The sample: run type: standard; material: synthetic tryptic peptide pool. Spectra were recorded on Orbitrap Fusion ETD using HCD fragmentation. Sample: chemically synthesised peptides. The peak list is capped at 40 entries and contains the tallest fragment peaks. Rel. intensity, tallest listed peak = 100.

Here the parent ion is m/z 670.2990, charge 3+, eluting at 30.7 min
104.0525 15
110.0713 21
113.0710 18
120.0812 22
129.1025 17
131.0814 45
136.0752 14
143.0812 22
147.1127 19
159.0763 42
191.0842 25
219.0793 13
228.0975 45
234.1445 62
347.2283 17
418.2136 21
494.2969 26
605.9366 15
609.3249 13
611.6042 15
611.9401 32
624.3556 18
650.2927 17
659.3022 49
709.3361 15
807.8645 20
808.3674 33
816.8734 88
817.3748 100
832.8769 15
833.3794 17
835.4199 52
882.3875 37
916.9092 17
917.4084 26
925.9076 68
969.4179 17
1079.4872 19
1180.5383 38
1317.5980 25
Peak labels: 147.1127 y1; 234.1445 y2; 347.2283 y3; 494.2969 y4; 609.3249 y5; 835.4199 y7; 418.2136 y7²⁺; 1079.4872 y9; 1180.5383 y10; 1317.5980 y11; 659.3022 y11²⁺; 816.8734 y14²⁺; 882.3875 y15²⁺; 925.9076 y16²⁺; 969.4179 y17²⁺; 159.0763 b2; 129.1025 y1-H2O; 650.2927 y11-H2O²⁺; 807.8645 y14-H2O²⁺; 916.9092 y16-H2O²⁺; 228.0975 b3-H2O; 131.0814 a2; 191.0842 internal SM-CO; 219.0793 internal SM; 104.0525 imm. M; 110.0713 imm. H; 120.0812 imm. F; 808.3674 y14-H2O²⁺ 13C; 817.3748 y14²⁺ 13C; 917.4084 y16-H2O²⁺ 13C
Matches:
1) ASSMSEVHTDEPEDFISK, confident, 99%
Elemental formula: C84H129N21O34S | Calculated mass: 2007.8732 Da | Mass error: +1.0 ppm | Observed mass: 2007.875 Da | Residues whose order the peaks leave open: S5-V7, D10-E11, P12-E13